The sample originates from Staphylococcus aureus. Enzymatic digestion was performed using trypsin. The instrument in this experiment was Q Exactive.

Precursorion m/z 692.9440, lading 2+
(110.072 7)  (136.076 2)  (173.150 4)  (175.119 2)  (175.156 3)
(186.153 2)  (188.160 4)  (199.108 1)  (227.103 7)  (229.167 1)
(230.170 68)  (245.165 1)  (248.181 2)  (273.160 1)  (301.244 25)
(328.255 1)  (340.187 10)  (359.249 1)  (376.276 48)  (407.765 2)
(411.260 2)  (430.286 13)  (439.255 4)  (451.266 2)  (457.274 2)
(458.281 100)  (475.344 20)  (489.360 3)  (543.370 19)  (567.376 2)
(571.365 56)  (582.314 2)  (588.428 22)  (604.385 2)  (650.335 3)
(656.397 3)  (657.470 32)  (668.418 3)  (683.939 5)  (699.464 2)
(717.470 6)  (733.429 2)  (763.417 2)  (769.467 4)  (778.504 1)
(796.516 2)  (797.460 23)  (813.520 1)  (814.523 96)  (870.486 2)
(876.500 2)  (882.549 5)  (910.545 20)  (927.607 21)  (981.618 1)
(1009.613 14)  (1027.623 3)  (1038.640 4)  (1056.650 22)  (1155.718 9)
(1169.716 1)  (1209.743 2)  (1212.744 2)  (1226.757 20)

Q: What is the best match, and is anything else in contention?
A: [TMT6plex]-VELPELVK[TMT6plex] (99%)

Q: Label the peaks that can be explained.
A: 199.108 PE-CO internal, 227.103 PE internal, 230.170 cleaved tag, 301.244 a1, 340.187 ELP internal, 359.249 y1-NH3, 376.276 y1, 407.765 y5++, 430.286 a2, 439.255 PELV internal, 458.281 b2, 475.344 y2, 543.370 a3, 571.365 b3, 588.428 y3, 668.418 b4, 683.939 parent-H2O++, 699.464 y4-H2O, 717.470 y4, 769.467 a5, 796.516 y5-H2O, 797.460 b5, 814.523 y5, 882.549 a6, 910.545 b6, 927.607 y6, 981.618 a7, 1009.613 b7, 1038.640 y7-H2O, 1056.650 y7